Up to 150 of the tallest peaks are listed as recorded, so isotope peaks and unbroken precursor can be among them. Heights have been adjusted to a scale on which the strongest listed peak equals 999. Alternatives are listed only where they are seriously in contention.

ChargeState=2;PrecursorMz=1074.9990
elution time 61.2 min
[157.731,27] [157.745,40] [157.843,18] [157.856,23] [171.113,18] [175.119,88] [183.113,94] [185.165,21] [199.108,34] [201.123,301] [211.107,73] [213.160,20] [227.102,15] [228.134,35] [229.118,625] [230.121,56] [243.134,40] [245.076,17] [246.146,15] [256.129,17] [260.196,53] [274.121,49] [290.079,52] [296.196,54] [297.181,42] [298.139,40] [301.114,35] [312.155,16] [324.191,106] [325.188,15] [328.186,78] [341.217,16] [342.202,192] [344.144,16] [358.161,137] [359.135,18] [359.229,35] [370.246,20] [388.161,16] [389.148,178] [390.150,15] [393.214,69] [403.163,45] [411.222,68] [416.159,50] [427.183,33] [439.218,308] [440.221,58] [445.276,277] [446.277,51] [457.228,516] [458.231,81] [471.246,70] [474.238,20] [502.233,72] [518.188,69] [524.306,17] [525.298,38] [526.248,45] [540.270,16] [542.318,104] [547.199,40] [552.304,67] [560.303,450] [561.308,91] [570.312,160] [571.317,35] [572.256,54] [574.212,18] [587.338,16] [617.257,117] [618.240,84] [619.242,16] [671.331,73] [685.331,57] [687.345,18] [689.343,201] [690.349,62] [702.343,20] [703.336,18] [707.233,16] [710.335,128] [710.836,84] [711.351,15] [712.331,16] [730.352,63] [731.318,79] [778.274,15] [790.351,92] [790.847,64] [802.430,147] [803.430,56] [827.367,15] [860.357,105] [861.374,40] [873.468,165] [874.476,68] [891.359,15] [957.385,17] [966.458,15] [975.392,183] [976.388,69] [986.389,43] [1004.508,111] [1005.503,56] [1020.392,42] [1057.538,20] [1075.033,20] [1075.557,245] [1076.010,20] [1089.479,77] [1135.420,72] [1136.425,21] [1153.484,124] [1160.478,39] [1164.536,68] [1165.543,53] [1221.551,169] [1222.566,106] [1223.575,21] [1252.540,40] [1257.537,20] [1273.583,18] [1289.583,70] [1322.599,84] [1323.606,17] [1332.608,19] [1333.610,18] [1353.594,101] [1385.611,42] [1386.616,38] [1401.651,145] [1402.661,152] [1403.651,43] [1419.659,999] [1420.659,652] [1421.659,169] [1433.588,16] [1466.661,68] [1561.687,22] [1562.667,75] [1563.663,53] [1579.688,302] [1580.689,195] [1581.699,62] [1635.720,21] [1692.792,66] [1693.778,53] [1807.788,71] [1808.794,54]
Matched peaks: 260.196 -> y(2) | 445.276 -> y(4) | 560.303 -> y(5) | 689.343 -> y(6) | 802.430 -> y(7) | 873.468 -> y(8) | 1004.508 -> y(9) | 1164.536 -> y(10) | 1221.551 -> y(11) | 1322.599 -> y(12) | 1419.659 -> y(13) | 710.335 -> y(13) 2+ | 1579.688 -> y(14) | 790.351 -> y(14) 2+ | 1807.788 -> y(16) | 229.118 -> b(2) | 342.202 -> b(3) | 457.228 -> b(4) | 570.312 -> b(5) | 370.246 -> y(3)-H2O | 671.331 -> y(6)-H2O | 1401.651 -> y(13)-H2O | 1561.687 -> y(14)-H2O | 1562.667 -> y(14)-NH3 | 211.107 -> b(2)-H2O | 324.191 -> b(3)-H2O | 439.218 -> b(4)-H2O | 552.304 -> b(5)-H2O | 712.331 -> b(6)-H2O | 201.123 -> a(2) | 542.318 -> a(5) | 171.113 -> PT-CO internal | 185.165 -> VI-CO internal | 199.108 -> PT internal | 213.160 -> VI internal | 243.134 -> LE internal | 245.076 -> ED internal | 256.129 -> PTG internal | 274.121 -> LC[Carbamidomethyl] internal | 301.114 -> DGQ internal | 328.186 -> VID internal | 358.161 -> LED internal | 359.135 -> C[Carbamidomethyl]PT internal | 389.148 -> DLC[Carbamidomethyl] internal | 416.159 -> C[Carbamidomethyl]PTG internal | 502.233 -> IDLC[Carbamidomethyl] internal | 547.199 -> PTGC[Carbamidomethyl]M internal | 618.240 -> PTGC[Carbamidomethyl]MA internal | 230.121 -> b(2) isotope | 390.150 -> DLC[Carbamidomethyl] internal isotope | 440.221 -> b(4)-H2O isotope | 446.277 -> y(4) isotope | 458.231 -> b(4) isotope | 561.308 -> y(5) isotope | 571.317 -> b(5) isotope | 619.242 -> PTGC[Carbamidomethyl]MA internal isotope | 690.349 -> y(6) isotope | 710.836 -> y(13) 2+ isotope | 790.847 -> y(14) 2+ isotope | 803.430 -> y(7) isotope | 874.476 -> y(8) isotope | 1005.503 -> y(9) isotope | 1165.543 -> y(10) isotope | 1323.606 -> y(12) isotope | 1402.661 -> y(13)-H2O isotope | 1420.659 -> y(13) isotope | 1421.659 -> y(13) 2nd isotope | 1563.663 -> y(14)-NH3 isotope | 1580.689 -> y(14) isotope | 1581.699 -> y(14) 2nd isotope | 1808.794 -> y(16) isotope
Hits:
* EVIDLC[Carbamidomethyl]PTGC[Carbamidomethyl]MALEDGQLK (confident, 99%)
Modifications: carbamidomethylation on C6 and carbamidomethylation on C10 | Elemental formula: C89H149N23O32S3 | Matched intensity: 72% | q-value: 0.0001 | Precursor neutral mass: 2147.983 Da | Order not fixed by the main ion series: E1-V2, G16-Q17, L18-K19

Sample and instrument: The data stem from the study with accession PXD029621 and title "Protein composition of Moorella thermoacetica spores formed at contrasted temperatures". Material from Moorella thermoacetica ATCC 39073 was analysed. Sample conditions: strain: ATCC 39073; material: spores; treatment: sporulation at 55 °C; medium: meat liver agar; extract: total spore protein extract. The peptides come from proteins digested with trypsin. MS2 spectra: HCD, acquired on Exactive Plus.